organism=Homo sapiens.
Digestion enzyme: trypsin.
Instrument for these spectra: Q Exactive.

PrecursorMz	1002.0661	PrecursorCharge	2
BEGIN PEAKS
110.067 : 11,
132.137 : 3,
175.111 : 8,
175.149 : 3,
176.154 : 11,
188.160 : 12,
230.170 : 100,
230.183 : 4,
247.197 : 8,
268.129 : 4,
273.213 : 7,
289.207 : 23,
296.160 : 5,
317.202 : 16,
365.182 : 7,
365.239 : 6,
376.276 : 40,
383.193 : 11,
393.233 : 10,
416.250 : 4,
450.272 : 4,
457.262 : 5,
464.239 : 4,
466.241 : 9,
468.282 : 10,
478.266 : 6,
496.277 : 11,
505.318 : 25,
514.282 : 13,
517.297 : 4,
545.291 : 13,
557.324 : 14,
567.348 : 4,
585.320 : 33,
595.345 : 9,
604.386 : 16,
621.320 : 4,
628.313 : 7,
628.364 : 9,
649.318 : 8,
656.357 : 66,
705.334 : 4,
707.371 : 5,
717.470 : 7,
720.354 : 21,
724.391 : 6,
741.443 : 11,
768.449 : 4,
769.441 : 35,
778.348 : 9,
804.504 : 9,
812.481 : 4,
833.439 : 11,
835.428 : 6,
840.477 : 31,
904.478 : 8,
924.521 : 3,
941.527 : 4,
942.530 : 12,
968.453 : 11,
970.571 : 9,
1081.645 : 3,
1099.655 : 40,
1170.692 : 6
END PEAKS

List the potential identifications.
(+229.16)-SM(+15.99)GGAAIAPPTSLVEK(+229.16) 0.99

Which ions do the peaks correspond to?
cleaved tag = 230.17; a1 = 289.21; PPT internal = 296.16; b1 = 317.20; y1 = 376.28; PPTS internal = 383.19; b3-CH4SO = 457.26; b2 = 464.24; PPTSL internal = 496.28; y2 = 505.32; b4-CH4SO = 514.28; b5-CH4SO = 585.32; PPTSLV internal = 595.35; y3 = 604.39; a5 = 621.32; b5 = 649.32; b6-CH4SO = 656.36; y4 = 717.47; b6 = 720.35; b7-CH4SO = 769.44; y5 = 804.50; b7 = 833.44; b8-CH4SO = 840.48; b8 = 904.48; y8-H2O = 1081.65; y8 = 1099.66; y9 = 1170.69

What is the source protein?
Splicing factor 45 (RBM17, Q96I25), residues 169 to 184.

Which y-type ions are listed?
y1, y2, y3, y4, y5, y8 and y9.

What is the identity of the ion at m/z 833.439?
The peak at m/z 833.439 is b7: the first 7 residues (SMGGAAI), charge 1+.

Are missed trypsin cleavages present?
No missed cleavages.